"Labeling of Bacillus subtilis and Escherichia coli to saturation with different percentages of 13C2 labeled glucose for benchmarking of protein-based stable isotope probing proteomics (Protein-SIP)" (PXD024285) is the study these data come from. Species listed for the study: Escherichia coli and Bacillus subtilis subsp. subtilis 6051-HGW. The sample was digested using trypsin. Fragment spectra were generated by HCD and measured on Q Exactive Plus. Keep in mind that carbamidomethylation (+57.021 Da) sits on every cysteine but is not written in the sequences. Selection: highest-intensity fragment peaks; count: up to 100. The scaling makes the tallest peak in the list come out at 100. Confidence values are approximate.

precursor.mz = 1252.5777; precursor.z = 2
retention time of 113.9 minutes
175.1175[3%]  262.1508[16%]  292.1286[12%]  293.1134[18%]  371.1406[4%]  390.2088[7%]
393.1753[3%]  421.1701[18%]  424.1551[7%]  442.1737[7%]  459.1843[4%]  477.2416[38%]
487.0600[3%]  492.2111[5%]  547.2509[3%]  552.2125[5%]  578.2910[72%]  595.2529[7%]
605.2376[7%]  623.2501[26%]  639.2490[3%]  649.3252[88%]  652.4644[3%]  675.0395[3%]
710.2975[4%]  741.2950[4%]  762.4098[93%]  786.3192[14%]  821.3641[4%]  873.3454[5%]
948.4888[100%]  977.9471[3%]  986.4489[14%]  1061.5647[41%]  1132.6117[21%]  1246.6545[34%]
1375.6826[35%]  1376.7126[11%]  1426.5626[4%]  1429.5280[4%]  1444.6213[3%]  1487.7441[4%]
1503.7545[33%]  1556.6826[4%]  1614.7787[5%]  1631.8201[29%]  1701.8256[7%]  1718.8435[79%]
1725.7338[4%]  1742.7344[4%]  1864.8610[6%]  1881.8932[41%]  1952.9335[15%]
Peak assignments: 175.1175 is y1 +R | 262.1508 is y2 +S | 390.2088 is y3 +Q | 477.2416 is y4 +S | 578.2910 is y5 +T | 649.3252 is y6 +A | 762.4098 is y7 +L | 948.4888 is y8 +W | 1061.5647 is y9 +L | 1132.6117 is y10 +A | 1246.6545 is y11 +N | 1375.6826 is y12 +E | 1503.7545 is y13 +Q | 1631.8201 is y14 +Q | 1718.8435 is y15 +S | 1881.8932 is y16 +Y | 1952.9335 is y17 +A | 292.1286 is b3 +GAY | 421.1701 is b4 +E | 552.2125 is b5 +M | 623.2501 is b6 +A | 786.3192 is b7 +Y | 873.3454 is b8 +S | 1556.6826 is b14 | 1742.7344 is b15 +W | 1614.7787 is y14-NH3 | 1701.8256 is y15-NH3 | 605.2376 is b6-H2O | 1426.5626 is b13-NH3 | 1725.7338 is b15-NH3 | 393.1753 is a4 | 595.2529 is a6 | 293.1134 is internal YE | 424.1551 is internal YEM
Proposed peptide: GAYEMAYSQQENALWLATSQSR
ID confidence: confident, 99%
Calculated monoisotopic mass: 2503.1438 Da; Matched intensity: 91%; Bond coverage: 19 of 21; Protein's organism: Escherichia coli; Measured neutral mass: 2503.141 Da; Order not shown by the fragments: G1-Y3